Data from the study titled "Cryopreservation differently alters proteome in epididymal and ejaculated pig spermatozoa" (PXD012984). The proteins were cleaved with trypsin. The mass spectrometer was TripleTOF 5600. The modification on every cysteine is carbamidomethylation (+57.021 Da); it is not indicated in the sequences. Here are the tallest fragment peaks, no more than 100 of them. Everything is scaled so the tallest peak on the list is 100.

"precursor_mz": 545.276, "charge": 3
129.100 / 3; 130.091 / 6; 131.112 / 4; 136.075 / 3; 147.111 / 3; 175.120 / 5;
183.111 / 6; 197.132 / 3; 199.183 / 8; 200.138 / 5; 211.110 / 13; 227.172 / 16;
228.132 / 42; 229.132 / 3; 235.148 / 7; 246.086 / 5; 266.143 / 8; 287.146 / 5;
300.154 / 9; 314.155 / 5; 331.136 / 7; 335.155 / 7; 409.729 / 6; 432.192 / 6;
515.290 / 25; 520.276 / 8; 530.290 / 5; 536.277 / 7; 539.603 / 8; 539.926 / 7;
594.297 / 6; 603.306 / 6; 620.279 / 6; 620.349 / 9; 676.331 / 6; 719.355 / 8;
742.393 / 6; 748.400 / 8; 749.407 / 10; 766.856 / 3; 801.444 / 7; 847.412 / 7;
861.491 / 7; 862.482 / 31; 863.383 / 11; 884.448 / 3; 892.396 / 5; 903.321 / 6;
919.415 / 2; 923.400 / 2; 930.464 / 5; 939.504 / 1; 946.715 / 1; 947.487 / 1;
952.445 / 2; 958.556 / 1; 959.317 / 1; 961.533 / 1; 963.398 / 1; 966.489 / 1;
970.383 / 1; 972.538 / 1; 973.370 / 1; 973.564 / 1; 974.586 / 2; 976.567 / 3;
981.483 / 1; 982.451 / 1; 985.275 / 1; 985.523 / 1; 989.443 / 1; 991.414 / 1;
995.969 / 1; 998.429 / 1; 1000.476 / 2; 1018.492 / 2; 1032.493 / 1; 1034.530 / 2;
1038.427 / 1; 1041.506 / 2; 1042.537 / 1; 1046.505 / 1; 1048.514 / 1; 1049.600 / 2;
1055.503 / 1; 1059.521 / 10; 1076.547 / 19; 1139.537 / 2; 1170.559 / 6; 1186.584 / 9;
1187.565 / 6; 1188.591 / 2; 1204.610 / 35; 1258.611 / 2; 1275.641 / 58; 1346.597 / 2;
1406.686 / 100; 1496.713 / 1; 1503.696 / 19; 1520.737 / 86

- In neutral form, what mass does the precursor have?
  1632.806 Da, the result of (m/z minus 1.00728) times 3.

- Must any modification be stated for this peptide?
  No modifications to list.

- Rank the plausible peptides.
  1. INMAQEEFRPAATR [very strong, 99%]

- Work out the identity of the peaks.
  y1 (175.120), a2 (200.138), b2-NH3 (211.110), b2 (228.132), y7(2+) (409.729), y5 (515.290), prec-NH3(3+) (539.603), y10-NH3(2+) (594.297), y7-NH3 (801.444), y8-NH3 (930.464), y8 (947.487), y9-NH3 (1059.521), y9 (1076.547), y10-H2O (1186.584), y10-NH3 (1187.565), y10 (1204.610), y11-NH3 (1258.611), y11 (1275.641), y12 (1406.686), y13-NH3 (1503.696), y13 (1520.737)